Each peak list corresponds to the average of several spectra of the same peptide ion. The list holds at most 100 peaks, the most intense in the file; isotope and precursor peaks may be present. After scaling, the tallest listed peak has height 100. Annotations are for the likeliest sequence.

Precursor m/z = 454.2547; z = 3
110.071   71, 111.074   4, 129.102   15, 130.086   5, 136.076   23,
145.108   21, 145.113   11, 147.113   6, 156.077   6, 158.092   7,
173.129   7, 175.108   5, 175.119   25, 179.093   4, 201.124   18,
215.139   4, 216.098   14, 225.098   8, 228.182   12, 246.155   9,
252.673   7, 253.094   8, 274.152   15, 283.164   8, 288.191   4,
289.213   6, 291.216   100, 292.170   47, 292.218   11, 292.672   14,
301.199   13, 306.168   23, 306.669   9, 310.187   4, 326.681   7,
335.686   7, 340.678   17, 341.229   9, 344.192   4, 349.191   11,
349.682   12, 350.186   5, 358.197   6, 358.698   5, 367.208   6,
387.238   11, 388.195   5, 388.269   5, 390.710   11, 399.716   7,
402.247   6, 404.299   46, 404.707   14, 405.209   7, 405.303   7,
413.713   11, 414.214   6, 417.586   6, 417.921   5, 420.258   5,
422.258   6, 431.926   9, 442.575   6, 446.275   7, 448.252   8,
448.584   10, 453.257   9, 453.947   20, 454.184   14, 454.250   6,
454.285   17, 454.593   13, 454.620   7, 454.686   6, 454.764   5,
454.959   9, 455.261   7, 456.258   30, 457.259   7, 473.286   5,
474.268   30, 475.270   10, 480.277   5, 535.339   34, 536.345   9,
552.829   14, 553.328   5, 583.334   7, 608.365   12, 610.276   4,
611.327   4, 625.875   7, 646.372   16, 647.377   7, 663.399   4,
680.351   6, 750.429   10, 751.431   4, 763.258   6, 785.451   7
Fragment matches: 291.216 [y1] | 404.299 [y2] | 535.339 [y3] | 663.399 [y4] | 750.429 [y5] | 274.152 [b1] | 387.238 [b2] | 474.268 [b3] | 611.327 [b4] | 306.168 [b4^2] | 349.682 [b5^2] | 413.713 [b6^2] | 646.372 [y4-NH3] | 367.208 [y5-NH3^2] | 456.258 [b3-H2O] | 680.351 [b5-H2O] | 340.678 [b5-H2O^2] | 404.707 [b6-H2O^2] | 246.155 [a1] | 446.275 [a3] | 583.334 [a4] | 448.252 [precursor-H2O^3] | 448.584 [precursor-NH3^3] | 454.250 [precursor^3] | 173.129 [int(LS-CO)] | 201.124 [int(LS)] | 216.098 [int(SQ)] | 225.098 [int(SH)] | 110.071 [immonium H] | 145.108 [whole tag] | 111.074 [immonium H iso1] | 292.218 [y1 iso1] | 306.669 [b4^2 iso1] | 350.186 [b5^2 iso1] | 405.209 [b6-H2O^2 iso1] | 405.303 [y2 iso1] | 414.214 [b6^2 iso1] | 457.259 [b3-H2O iso1] | 475.270 [b3 iso1] | 536.345 [y3 iso1] | 647.377 [y4-NH3 iso1] | 751.431 [y5 iso1]
Leading candidate: [iTRAQ4plex]-ELSHSQMIK[iTRAQ4plex] 99%
Mods: an iTRAQ 4-plex tag on the N-terminus and an iTRAQ 4-plex tag on K9 | Chemical formula: C53[13C]6H101N15[15N]2O17S | Intensity explained: 56% | Bond coverage: 8 of 8

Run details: The sample is from Plasmodium falciparum. Tandem mass spectra were obtained by HCD.